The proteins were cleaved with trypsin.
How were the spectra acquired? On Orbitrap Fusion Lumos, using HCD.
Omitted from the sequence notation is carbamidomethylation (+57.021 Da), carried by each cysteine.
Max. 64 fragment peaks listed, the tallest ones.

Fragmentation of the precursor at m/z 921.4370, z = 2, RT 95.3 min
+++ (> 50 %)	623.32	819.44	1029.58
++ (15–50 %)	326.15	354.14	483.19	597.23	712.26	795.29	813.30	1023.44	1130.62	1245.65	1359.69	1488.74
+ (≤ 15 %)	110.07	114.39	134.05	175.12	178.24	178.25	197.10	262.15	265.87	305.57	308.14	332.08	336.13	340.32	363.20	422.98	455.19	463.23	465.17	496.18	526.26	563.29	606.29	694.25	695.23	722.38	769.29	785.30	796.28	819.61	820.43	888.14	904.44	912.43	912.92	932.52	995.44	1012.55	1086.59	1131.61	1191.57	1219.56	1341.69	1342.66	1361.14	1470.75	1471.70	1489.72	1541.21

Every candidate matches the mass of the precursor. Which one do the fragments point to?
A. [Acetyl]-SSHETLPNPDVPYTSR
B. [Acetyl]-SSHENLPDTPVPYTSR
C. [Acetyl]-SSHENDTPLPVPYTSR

The peptide is [Acetyl]-SSHENDTPLPVPYTSR (C). Matched b and y fragment ions: 11 for A, 15 for B and 20 for C.

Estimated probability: 99%
Matched peaks: 110.07 is imm(H), 175.12 is y1, 262.15 is y2, 326.15 is a3, 336.13 is b3-H2O, 354.14 is b3, 363.20 is y3, 455.19 is a4, 465.17 is b4-H2O, 483.19 is b4, 496.18 is int. HEND, 526.26 is y4, 597.23 is b5, 606.29 is y5-NH3, 623.32 is y5, 694.25 is b6-H2O, 695.23 is b6-NH3, 712.26 is b6, 722.38 is y6, 795.29 is b7-H2O, 796.28 is b7-NH3, 813.30 is b7, 819.44 is y7, 912.43 is precursor-H2O^2, 912.92 is precursor-NH3^2, 932.52 is y8, 995.44 is a9, 1012.55 is y9-NH3, 1023.44 is b9, 1029.58 is y9, 1130.62 is y10, 1191.57 is a11, 1219.56 is b11, 1245.65 is y11, 1341.69 is y12-H2O, 1342.66 is y12-NH3, 1359.69 is y12, 1488.74 is y13